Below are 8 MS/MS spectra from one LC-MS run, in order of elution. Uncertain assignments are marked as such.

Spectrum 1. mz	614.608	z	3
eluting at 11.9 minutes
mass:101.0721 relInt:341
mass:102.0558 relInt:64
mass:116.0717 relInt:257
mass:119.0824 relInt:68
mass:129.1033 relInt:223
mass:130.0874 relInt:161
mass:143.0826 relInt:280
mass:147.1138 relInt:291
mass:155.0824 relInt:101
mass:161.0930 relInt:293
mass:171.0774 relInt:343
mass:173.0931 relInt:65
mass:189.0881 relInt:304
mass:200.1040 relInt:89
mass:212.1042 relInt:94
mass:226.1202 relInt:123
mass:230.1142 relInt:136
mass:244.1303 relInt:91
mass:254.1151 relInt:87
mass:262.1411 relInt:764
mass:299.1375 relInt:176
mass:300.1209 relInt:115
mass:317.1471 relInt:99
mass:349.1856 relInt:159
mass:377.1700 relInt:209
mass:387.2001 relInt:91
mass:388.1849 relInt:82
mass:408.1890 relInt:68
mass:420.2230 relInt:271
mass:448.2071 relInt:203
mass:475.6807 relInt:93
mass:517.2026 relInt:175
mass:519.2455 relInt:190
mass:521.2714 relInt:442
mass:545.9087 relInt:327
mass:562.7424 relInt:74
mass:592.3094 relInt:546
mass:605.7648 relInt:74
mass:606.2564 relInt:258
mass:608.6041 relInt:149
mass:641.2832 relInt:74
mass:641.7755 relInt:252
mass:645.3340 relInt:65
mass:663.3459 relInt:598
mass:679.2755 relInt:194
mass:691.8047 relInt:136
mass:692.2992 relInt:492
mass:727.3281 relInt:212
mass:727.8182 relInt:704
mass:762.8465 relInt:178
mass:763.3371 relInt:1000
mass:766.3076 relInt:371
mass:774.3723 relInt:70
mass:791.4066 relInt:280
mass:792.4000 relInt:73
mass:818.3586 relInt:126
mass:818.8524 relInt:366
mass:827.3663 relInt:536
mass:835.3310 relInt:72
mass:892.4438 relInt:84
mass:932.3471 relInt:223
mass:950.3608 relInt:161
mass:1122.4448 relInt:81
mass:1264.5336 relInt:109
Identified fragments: {"y1+ +K": 147.11, "y2+ +D": 262.14, "y3+ +D": 377.17, "y4+ +A": 448.21, "y5+ +A": 519.25, "y6+ +C[Carbamidomethyl]": 679.28, "y7+ +S": 766.31, "y10++ +SRN[Deamidated]": 562.74, "y11++ +S": 606.26, "y12++ +A": 641.78, "y13++ +T": 692.30, "y14++ +A": 727.82, "y15++ +A": 763.34, "y16++ +Q": 827.37, "b2+ +ST": 189.09, "b3+ +Q": 317.15, "b4+ +A": 388.18, "y1-H2O+": 129.10, "y1-NH3+": 130.09, "y2-H2O+": 244.13, "y12-H2O+": 1264.53, "y16-H2O++": 818.36, "y16-NH3++": 818.85, "b2-H2O+": 171.08, "b3-H2O+": 299.14, "b3-NH3+": 300.12, "a2+": 161.09, "parent-H2O+++": 608.60, "int(AA)": 143.08, "int(AT-H2O)": 155.08, "int(AT)": 173.09, "int(QA)": 200.10, "int(TQ-H2O)": 212.10, "int(TQ)": 230.11, "Imm-Q": 101.07}
Call: STQAATASSRN[Deamidated]SC[Carbamidomethyl]AADDK
Posterior probability: 99%
Alternatives: none
Elemental formula: C69H116N24O33S | Calculated mass: 1840.7857 Da

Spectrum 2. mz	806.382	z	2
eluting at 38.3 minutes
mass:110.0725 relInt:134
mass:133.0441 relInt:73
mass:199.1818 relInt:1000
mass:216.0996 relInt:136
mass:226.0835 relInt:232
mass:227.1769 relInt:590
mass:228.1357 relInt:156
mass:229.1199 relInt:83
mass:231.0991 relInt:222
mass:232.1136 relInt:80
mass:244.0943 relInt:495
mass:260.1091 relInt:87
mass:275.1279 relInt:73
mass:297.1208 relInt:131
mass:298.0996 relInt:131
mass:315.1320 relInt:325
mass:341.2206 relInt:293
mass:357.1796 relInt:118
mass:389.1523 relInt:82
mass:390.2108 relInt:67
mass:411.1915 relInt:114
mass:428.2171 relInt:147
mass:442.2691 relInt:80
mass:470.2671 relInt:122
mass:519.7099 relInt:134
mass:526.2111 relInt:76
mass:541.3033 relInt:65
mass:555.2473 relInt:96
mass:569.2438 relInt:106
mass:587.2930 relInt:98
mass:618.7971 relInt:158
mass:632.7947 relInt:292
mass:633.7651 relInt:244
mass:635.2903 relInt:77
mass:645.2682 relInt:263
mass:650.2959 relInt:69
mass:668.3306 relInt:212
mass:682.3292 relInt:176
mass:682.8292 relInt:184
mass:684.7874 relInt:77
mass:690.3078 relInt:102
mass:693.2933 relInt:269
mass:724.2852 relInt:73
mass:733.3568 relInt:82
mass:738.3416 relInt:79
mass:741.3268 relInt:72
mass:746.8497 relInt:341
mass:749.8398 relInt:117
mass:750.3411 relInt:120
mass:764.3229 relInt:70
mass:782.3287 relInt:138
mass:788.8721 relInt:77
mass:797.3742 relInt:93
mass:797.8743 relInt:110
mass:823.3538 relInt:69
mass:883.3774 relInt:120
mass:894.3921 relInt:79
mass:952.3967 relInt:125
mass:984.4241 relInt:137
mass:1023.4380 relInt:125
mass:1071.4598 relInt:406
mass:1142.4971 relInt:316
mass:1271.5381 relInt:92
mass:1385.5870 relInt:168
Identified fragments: {"y5+": 645.27, "y6+ +H": 782.33, "y7+ +T": 883.38, "y8+ +T": 984.42, "y9+ +S": 1071.46, "y10+ +A": 1142.50, "y11+ +E": 1271.54, "y12+ +N": 1385.59, "y12++": 693.29, "y13++ +L": 749.84, "b2+ +LL": 227.18, "b3+ +N": 341.22, "b4+ +E": 470.27, "b5+ +A": 541.30, "b11++": 632.79, "b12++ +V": 682.33, "b13++ +E": 746.85, "y2-H2O+": 231.10, "y6-H2O+": 764.32, "y12-NH3++": 684.79, "y13-NH3++": 741.33, "b13-NH3++": 738.34, "a2+": 199.18, "a4+": 442.27, "parent-H2O++": 797.37, "parent-NH3++": 797.87, "int(NE-CO)": 216.10, "int(NE-H2O)": 226.08, "int(LN)": 228.14, "int(VE)": 229.12, "int(C[Carbamidomethyl]V-CO)": 232.11, "int(NE)": 244.09, "int(C[Carbamidomethyl]V)": 260.11, "int(HH)": 275.13, "int(NEA-H2O)": 297.12, "int(HC[Carbamidomethyl])": 298.10, "int(NEA)": 315.13, "int(LNE)": 357.18, "int(C[Carbamidomethyl]VE)": 389.15, "int(LNEA)": 428.22, "int(HC[Carbamidomethyl]VE)": 526.21, "Imm-H": 110.07, "Imm-C(cam)": 133.04, "b12++ 13C": 682.83, "y13++ 13C": 750.34}
Call: LLNEASTTHHC[Carbamidomethyl]VET
Posterior probability: 99%
Alternatives: none
Elemental formula: C66H106N20O25S | Calculated mass: 1610.7359 Da

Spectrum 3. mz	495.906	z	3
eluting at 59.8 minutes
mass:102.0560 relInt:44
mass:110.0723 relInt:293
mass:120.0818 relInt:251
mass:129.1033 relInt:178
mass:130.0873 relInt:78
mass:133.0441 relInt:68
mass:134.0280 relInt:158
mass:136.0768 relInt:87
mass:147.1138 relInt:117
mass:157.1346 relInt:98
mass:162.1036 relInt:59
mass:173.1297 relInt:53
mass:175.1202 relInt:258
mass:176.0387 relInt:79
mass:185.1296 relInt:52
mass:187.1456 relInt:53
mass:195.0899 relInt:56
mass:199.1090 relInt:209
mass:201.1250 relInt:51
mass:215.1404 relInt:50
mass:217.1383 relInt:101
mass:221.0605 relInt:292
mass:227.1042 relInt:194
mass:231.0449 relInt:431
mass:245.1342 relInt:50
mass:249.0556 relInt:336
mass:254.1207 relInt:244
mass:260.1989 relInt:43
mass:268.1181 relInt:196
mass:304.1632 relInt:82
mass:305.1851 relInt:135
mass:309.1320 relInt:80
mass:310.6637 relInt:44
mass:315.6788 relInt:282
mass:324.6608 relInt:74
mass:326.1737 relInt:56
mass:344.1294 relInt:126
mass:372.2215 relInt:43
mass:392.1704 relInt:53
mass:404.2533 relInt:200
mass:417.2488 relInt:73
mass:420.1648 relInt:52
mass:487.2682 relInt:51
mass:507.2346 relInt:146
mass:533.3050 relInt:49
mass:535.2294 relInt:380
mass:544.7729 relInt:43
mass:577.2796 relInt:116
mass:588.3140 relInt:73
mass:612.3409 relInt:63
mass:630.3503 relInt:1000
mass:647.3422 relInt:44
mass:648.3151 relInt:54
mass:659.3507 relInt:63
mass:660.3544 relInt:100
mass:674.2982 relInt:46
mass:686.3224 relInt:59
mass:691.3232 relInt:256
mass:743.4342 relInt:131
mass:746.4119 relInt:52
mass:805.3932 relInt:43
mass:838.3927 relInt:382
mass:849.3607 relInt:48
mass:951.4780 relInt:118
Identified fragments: {"y1+ +R": 175.12, "y2+ +Q[Deamidated]": 304.16, "y3+ +I": 417.25, "y4+ +C[Carbamidomethyl]": 577.28, "y5+ +N": 691.32, "y6+ +F": 838.39, "y7+ +I": 951.48, "y8++ +H": 544.77, "b2+ +PE": 227.10, "b5+ +NGH": 535.23, "b5++": 268.12, "b6+ +I": 648.32, "b6++": 324.66, "y5-NH3+": 674.30, "a2+": 199.11, "a5+": 507.23, "int(NGH)": 309.13, "Imm-E": 102.06, "Imm-H": 110.07, "Imm-F": 120.08, "Imm-C(cam)": 133.04}
Call: PENGHIFNC[Carbamidomethyl]IQ[Deamidated]R
Posterior probability: 99%
Alternatives: none
Elemental formula: C63H96N20O20S | Calculated mass: 1484.6830 Da

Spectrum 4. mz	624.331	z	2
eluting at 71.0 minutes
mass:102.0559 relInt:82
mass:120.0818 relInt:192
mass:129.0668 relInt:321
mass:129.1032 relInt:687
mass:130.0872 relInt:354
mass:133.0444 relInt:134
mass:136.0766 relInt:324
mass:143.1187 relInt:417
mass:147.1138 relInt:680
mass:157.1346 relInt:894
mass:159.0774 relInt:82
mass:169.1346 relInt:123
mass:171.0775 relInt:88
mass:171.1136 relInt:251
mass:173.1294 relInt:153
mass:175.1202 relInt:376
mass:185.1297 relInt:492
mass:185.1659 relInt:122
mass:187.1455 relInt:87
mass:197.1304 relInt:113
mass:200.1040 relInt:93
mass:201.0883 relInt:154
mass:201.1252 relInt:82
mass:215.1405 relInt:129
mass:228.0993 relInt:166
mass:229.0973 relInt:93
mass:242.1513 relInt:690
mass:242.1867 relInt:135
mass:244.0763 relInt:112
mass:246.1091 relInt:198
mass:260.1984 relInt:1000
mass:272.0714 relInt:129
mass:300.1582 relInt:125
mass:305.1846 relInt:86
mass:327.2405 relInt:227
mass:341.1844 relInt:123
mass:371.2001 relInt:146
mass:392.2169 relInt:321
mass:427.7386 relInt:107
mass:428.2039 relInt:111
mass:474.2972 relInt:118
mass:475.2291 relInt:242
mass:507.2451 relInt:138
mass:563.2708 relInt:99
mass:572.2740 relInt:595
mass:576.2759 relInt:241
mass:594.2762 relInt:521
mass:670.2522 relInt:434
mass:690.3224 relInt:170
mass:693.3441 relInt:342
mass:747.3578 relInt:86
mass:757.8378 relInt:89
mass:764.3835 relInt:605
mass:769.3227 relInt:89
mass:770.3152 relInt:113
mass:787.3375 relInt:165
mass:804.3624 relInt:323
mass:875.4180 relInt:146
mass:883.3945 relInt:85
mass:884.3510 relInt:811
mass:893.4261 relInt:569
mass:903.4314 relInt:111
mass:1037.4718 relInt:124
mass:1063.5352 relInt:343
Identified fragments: {"y1+ +K": 147.11, "y3+ +GT": 305.18, "y4+ +S": 392.22, "y5+ +D": 507.25, "y6+ +S": 594.28, "y7+ +V": 693.34, "y8+ +A": 764.38, "y9+ +E": 893.43, "y11+ +GL": 1063.54, "b2+ +AL": 185.13, "b3+ +G": 242.15, "y1-H2O+": 129.10, "y1-NH3+": 130.09, "y8-NH3+": 747.36, "y9-H2O+": 875.42, "a2+": 157.13, "int(SGT-H2O)": 228.10, "int(SGT)": 246.11, "int(GLE)": 300.16, "Imm-E": 102.06}
Call: ALGLEAVSDSGTK
Posterior probability: 99%
Alternatives: none
Elemental formula: C52H90N14O21 | Calculated mass: 1246.6405 Da

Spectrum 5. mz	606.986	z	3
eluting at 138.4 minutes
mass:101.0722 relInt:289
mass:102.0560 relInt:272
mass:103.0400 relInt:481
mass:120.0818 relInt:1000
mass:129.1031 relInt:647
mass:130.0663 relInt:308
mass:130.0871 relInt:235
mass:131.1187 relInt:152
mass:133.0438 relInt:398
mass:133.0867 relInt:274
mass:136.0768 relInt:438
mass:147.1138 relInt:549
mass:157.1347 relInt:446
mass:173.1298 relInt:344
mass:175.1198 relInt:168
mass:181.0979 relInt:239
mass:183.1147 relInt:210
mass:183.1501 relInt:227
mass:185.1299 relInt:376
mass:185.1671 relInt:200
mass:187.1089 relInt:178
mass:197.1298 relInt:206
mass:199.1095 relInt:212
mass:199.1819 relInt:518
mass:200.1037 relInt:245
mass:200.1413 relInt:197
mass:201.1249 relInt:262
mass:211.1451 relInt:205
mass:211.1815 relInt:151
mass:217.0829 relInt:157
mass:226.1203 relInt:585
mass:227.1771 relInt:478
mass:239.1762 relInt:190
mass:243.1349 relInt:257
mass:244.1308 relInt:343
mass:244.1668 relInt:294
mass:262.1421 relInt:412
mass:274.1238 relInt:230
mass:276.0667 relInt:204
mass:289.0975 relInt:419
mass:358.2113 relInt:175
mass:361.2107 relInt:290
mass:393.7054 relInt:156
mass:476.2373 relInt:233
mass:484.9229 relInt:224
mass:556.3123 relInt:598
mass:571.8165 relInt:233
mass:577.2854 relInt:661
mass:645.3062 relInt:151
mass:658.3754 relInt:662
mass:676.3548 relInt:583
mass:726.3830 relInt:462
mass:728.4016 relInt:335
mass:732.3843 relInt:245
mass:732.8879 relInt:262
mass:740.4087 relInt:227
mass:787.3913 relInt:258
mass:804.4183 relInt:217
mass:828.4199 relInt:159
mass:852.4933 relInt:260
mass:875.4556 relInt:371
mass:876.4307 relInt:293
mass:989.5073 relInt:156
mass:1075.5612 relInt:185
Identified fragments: {"y1+ +K": 147.11, "y2+ +D": 262.14, "y3+ +V": 361.21, "y4+ +D": 476.24, "y5+ +T": 577.29, "y6+ +V": 676.35, "y7+ +Q": 804.42, "y8+ +A": 875.46, "y10+ +SL": 1075.56, "b3+ +GSV": 244.13, "b6+ +IC[Carbamidomethyl]Q": 645.31, "y1-H2O+": 129.10, "y1-NH3+": 130.09, "y7-NH3+": 787.39, "y7-H2O++": 393.71, "b3-H2O+": 226.12, "Imm-Q": 101.07, "Imm-C(cam)": 133.04}
Call: GSVIC[Carbamidomethyl]QVSLAQVTDVDK
Posterior probability: 99%
Alternatives: none
Elemental formula: C76H131N21O28S | Calculated mass: 1817.9193 Da

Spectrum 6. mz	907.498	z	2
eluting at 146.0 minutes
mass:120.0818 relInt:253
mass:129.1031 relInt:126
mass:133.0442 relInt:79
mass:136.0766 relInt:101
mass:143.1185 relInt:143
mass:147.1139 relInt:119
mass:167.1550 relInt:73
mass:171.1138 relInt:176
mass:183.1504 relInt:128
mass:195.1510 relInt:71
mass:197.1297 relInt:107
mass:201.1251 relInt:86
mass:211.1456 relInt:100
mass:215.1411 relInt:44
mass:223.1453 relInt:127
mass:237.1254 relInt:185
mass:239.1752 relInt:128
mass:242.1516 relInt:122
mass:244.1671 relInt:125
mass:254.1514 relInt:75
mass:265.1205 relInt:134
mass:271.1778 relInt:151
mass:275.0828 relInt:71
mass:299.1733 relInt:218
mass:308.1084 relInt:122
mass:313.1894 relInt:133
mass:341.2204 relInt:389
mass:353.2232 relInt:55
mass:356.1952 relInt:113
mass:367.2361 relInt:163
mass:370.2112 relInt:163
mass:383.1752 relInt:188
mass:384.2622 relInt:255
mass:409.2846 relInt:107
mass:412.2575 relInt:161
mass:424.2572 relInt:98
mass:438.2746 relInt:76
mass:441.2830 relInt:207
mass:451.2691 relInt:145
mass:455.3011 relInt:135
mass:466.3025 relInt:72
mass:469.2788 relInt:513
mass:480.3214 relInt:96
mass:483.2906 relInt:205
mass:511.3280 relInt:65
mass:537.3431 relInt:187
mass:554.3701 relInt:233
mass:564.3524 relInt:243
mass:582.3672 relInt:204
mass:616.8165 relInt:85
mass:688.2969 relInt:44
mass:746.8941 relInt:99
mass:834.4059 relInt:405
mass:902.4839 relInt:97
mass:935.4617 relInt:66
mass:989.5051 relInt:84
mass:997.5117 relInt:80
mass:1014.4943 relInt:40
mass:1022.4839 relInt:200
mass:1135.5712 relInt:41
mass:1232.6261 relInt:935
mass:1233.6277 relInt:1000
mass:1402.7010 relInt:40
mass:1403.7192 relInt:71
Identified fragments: {"y1+ +K": 147.11, "y7+": 834.41, "y8+ +T": 935.46, "y9+ +S": 1022.48, "y10+ +I": 1135.57, "y11+ +P": 1232.63, "y11++": 616.82, "b2+ +AV": 171.11, "b4+ +LG": 341.22, "b5+ +A": 412.26, "b6+ +G": 469.28, "b7+ +L": 582.37, "y1-H2O+": 129.10, "b6-H2O+": 451.27, "b7-H2O+": 564.35, "a2+": 143.12, "a5+": 384.26, "a6+": 441.28, "a7+": 554.37, "int(LGA)": 242.15, "int(LGAG)": 299.17, "int(PC[Carbamidomethyl]TTIN[Deamidated])": 688.30, "Imm-C(cam)": 133.04, "y11+ 13C": 1233.63}
Call: AVLGAGLPISTPC[Carbamidomethyl]TTIN[Deamidated]K
Posterior probability: 99%
Alternatives: none
Elemental formula: C79H136N20O26S | Calculated mass: 1812.9655 Da

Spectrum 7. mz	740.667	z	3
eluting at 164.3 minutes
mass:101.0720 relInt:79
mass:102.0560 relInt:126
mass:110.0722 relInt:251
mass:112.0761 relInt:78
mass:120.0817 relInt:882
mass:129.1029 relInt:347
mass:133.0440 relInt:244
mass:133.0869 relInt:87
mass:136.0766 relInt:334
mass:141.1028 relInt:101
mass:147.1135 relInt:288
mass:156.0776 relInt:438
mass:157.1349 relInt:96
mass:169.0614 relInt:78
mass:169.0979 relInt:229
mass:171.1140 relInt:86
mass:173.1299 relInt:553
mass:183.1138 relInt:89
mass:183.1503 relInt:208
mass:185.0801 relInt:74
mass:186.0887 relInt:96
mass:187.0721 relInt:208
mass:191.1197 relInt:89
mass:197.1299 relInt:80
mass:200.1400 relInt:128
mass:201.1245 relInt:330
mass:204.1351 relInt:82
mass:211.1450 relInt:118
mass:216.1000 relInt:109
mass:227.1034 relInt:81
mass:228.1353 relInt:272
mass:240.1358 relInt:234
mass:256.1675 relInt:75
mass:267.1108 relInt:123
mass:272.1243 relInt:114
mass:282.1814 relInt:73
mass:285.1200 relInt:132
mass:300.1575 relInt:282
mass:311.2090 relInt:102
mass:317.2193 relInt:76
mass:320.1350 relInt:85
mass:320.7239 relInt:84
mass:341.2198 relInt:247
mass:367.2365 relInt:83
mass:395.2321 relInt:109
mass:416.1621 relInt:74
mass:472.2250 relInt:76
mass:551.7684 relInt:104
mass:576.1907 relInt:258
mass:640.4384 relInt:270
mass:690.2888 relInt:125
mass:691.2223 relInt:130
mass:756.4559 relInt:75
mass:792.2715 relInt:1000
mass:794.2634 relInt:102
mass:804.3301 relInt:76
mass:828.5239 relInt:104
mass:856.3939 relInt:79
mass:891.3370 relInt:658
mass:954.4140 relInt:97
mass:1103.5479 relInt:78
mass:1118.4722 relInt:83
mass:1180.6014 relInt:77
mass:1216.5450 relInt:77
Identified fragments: {"y1+ +H": 156.08, "y2+ +E": 285.12, "y3+ +M": 416.16, "y4+ +C[Carbamidomethyl]": 576.19, "y5+ +D": 691.22, "y6+ +T": 792.27, "y7+ +V": 891.34, "y9+ +NL": 1118.47, "b2+ +EG": 187.07, "b3+ +L": 300.16, "y2-H2O+": 267.11, "b2-H2O+": 169.06, "b4-H2O+": 395.23, "a1+": 102.06, "int(LLN)": 341.22, "Imm-H": 110.07, "Imm-C(cam)": 133.04}
Call: EGLLNC[Carbamidomethyl]STNLNLVTDC[Carbamidomethyl]MEH
Posterior probability: 99%
Alternatives: none
Elemental formula: C89H146N26O34S3 | Calculated mass: 2218.9657 Da

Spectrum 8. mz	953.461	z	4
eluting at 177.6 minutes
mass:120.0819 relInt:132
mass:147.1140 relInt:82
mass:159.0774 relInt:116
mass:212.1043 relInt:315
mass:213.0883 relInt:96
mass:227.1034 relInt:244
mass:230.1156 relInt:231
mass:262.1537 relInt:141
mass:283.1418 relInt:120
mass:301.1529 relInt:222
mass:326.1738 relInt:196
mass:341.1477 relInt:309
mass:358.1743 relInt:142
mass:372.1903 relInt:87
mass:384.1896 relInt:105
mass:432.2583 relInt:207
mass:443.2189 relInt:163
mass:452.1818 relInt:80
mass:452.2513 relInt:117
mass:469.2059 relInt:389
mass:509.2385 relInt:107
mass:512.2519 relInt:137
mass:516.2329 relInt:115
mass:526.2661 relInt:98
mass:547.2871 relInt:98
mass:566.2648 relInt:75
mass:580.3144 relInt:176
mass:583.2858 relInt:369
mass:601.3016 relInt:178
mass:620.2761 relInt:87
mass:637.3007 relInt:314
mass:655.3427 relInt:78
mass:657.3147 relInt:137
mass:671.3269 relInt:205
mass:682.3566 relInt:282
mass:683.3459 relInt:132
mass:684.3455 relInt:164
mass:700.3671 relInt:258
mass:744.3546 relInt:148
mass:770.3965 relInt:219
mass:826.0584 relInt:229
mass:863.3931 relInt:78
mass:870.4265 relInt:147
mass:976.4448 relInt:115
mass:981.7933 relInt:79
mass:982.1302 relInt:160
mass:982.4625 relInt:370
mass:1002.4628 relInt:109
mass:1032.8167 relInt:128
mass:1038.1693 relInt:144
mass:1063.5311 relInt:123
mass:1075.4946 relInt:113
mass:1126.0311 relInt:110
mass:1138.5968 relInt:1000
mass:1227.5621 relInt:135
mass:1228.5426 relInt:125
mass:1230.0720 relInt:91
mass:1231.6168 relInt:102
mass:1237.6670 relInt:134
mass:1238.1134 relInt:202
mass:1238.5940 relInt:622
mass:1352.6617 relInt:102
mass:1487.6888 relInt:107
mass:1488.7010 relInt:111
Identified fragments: {"y2+ +SR": 262.15, "y4+ +AV": 432.26, "y5+ +D": 547.29, "y6+ +H": 684.35, "y7+ +W": 870.43, "y10+ +N[Deamidated]NE": 1228.54, "y12+ +FI": 1488.70, "y16++": 1002.46, "y20++": 1238.59, "y20+++": 826.06, "y24+++": 981.79, "b2+ +SA": 159.08, "b3+ +A": 230.12, "b4+ +A": 301.15, "b7+ +TQA": 601.30, "b8+ +V": 700.37, "y20-NH3++": 1230.07, "b3-H2O+": 212.10, "b4-H2O+": 283.14, "b5-H2O+": 384.19, "b6-H2O+": 512.25, "b7-H2O+": 583.29, "b8-H2O+": 682.36, "b8-NH3+": 683.35, "int(PE)": 227.10, "int(PEV)": 326.17, "int(AATQ)": 372.19, "Imm-F": 120.08, "y24+++ 13C": 982.13, "y24+++ 13C2": 982.46}
Call: SAAATQAVPAPNQQPEVFC[Carbamidomethyl]NQIFIN[Deamidated]NEWHDAVSR
Posterior probability: 30%
Alternatives: SAAATQAVPAPNQQPEVFC[Carbamidomethyl]NQIFINN[Deamidated]EWHDAVSR (confidence 30%); SAAATQAVPAPNQQPEVFC[Carbamidomethyl]N[Deamidated]QIFINNEWHDAVSR (confidence 15%); SAAATQAVPAPNQQPEVFC[Carbamidomethyl]NQ[Deamidated]IFINNEWHDAVSR (confidence 10%)
Positional isomers that this scan does not fully resolve.

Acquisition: The sample comes from Homo sapiens. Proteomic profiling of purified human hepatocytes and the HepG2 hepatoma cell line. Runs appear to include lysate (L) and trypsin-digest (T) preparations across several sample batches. The fragments were produced by HCD.